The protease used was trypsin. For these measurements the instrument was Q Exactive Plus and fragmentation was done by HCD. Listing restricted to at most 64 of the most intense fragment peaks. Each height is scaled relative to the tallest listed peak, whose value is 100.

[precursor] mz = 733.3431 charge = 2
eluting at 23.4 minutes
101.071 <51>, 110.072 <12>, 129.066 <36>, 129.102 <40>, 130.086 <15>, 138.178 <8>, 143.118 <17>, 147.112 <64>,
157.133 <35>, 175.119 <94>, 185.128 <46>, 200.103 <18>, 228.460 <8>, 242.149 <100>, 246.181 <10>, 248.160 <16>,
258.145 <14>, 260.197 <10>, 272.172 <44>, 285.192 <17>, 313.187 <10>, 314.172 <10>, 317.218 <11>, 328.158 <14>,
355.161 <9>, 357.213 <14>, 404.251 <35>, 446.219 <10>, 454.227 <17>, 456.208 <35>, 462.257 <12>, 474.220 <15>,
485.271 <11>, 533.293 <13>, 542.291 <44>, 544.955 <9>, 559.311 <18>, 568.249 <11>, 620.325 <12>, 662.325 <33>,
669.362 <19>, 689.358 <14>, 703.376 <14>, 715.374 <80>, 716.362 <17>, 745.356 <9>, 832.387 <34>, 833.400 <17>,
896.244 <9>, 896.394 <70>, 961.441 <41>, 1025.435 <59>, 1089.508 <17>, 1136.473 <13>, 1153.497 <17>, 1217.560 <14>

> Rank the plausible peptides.
- LAGAQESM(ox)C(cam)QQVK - 99%

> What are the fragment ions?
101.071 [imm. Q]; 129.102 [y1-H2O]; 130.086 [y1-NH3]; 147.112 [y1]; 157.133 [a2]; 185.128 [b2]; 200.103 [internal-AGA]; 242.149 [b3]; 246.181 [y2]; 285.192 [a4]; 313.187 [b4]; 328.158 [internal-AGAQ]; 357.213 [y3-NH3]; 485.271 [y4-NH3]; 568.249 [y9-H2O²⁺]; 662.325 [y5]; 896.394 [y7]; 961.441 [y8-CH4SO]; 1025.435 [y8]; 1136.473 [y9-NH3]; 1153.497 [y9]; 1217.560 [y11-CH4SO]